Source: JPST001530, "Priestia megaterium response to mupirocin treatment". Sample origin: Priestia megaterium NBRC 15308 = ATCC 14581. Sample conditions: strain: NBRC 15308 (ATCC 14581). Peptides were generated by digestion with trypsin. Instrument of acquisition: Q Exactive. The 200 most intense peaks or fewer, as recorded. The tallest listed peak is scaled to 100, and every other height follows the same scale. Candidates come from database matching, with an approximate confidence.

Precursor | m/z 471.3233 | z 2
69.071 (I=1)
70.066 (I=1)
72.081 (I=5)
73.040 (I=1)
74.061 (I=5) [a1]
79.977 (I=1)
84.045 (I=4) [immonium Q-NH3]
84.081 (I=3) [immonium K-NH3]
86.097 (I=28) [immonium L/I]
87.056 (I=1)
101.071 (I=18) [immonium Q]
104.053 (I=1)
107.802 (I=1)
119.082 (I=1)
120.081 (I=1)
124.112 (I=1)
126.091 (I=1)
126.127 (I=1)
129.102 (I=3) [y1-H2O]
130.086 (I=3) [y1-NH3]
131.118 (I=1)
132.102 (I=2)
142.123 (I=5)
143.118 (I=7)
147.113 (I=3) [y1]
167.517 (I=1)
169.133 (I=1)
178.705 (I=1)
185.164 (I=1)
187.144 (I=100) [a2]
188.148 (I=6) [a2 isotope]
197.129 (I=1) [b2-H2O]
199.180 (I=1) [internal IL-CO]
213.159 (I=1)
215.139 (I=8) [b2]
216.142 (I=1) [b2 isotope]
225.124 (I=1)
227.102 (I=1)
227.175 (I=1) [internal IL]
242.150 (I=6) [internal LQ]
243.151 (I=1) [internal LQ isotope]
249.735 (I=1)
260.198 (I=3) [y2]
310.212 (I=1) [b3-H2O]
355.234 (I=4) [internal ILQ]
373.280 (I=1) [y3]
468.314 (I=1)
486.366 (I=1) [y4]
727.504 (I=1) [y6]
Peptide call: TILQLLLK (fairly confident)
Modified residues: none
Theoretical neutral mass: 940.6321 Da
Backbone bonds with an ion: 5 of 7
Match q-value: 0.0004
Organism: Priestia megaterium
Residues whose order the peaks leave open: T1-I2, L3-Q4